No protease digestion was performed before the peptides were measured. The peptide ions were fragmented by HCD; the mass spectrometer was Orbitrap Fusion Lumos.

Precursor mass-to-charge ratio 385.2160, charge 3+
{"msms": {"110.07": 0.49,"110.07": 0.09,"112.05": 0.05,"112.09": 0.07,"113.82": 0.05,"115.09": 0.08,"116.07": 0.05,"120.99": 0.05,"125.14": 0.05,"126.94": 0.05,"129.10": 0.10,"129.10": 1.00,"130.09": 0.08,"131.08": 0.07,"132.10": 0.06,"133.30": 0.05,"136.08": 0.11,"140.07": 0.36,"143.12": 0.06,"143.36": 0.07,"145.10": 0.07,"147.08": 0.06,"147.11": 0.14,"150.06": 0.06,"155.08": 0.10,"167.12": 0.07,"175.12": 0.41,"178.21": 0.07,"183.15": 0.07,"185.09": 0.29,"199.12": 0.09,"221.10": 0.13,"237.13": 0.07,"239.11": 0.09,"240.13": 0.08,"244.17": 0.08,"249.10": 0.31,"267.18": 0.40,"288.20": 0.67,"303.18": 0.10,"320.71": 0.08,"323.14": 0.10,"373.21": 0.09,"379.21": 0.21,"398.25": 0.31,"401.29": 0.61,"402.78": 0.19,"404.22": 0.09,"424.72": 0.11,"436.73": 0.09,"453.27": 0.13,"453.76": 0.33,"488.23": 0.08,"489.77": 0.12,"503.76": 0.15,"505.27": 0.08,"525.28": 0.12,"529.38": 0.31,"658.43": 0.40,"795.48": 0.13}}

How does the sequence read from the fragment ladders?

A precursor at m/z 385.2160 with charge 3+ means a neutral mass of 1152.626 Da.

y ladder as read from the C-terminus, with water plus a proton (19.018) as the base:
y1 175.12: +156.10 = R
y2 288.20: +113.08 = L/I
y3 401.29: +113.09 = L/I
y4 529.38: +128.09 = K
y5 658.43: +129.05 = E
y6 795.48: +137.05 = H
Gap from the last y ion to MH+: 358.15 = a stretch of undetermined residues

Putting the steps together: [gap 358.15]HEKLLR. This is not a full sequence. L stands for leucine or isoleucine, which have the same mass.

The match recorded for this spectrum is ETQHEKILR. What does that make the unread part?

ETQ accounts for the 358.15 gap (calc. 358.149).
Whole peptide: calculated 1152.625 Da, measured 1152.626.

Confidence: near certain
Interpreted peaks:
175.12: y1
288.20: y2
401.29: y3
529.38: y4
658.43: y5
795.48: y6
398.25: y6²⁺
320.71: y5-H2O²⁺
453.27: y7-H2O²⁺
453.76: y7-NH3²⁺
424.72: b7-H2O²⁺
379.21: p-H2O³⁺
110.07: imm(H)
112.09: imm(R-NH3)